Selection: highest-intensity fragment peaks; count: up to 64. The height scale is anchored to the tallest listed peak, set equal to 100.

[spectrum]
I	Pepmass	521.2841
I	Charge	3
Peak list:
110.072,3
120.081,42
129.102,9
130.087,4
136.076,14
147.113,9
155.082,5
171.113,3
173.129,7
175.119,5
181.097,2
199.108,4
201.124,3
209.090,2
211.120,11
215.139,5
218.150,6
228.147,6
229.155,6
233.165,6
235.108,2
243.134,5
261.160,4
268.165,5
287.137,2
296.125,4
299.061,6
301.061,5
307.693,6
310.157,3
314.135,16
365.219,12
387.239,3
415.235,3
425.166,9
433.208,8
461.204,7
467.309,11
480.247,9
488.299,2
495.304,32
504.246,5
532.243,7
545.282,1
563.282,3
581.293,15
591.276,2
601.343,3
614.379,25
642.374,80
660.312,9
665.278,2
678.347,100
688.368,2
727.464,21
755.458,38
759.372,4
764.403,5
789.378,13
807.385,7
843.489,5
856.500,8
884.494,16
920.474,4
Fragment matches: 147.113 (y1 +K); 218.150 (y2 +A); 365.219 (y3 +F); 480.247 (y4 +D); 581.293 (y5 +T); 678.347 (y6 +P); 807.385 (y7 +E); 920.474 (y8 +L); 228.147 (b2 +AR); 495.304 (b5 +PGL); 642.374 (b6 +F); 755.458 (b7 +L); 884.494 (b8 +E); 129.102 (y1-H2O); 130.087 (y1-NH3); 201.124 (y2-NH3); 563.282 (y5-H2O); 789.378 (y7-H2O); 211.120 (b2-NH3); 467.309 (a5); 614.379 (a6); 727.464 (a7); 856.500 (a8); 155.082 (internal-PG); 171.113 (internal-GL); 181.097 (internal-PT-H2O); 199.108 (internal-PT); 215.139 (internal-LE-CO); 233.165 (internal-LF-CO); 243.134 (internal-LE); 261.160 (internal-LF); 268.165 (internal-PGL); 296.125 (internal-PTD-H2O); 314.135 (internal-PTD); 415.235 (internal-PGLF); 461.204 (internal-PTDF); 532.243 (internal-PTDFA); 120.081 (Imm-F)
Hits:
1. ARPGLFLEPTDFAK [99%]
PTMs: none; Formula: C73H112N18O20; Calculated mass: 1560.8300 Da; Bonds covered: 10 of 13; Organism: Sordaria macrospora; Termini: one end was not made by the enzyme; Order taken from the database: A1-R2, P3-L5

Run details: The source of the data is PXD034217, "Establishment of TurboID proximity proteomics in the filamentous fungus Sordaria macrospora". Taxon: Sordaria macrospora. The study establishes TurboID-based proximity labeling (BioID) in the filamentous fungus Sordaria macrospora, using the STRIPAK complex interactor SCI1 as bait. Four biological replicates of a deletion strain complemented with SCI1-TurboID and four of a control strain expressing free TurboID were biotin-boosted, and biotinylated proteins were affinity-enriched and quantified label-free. Conditions of this sample: material: mycelium; medium: Sordaria Westergaard's medium with 50 nM biotin and 40 mg/L arginine; time: 4 days growth; treatment: biotin boost 10 µM, 30 min; extract: biotin affinity purification (Strep-Tactin). Cleaved with trypsin. Tandem mass spectra were obtained on Q Exactive HF. These are deconvoluted peaks, so an ion of higher charge, the precursor included, can appear at its 1+ m/z.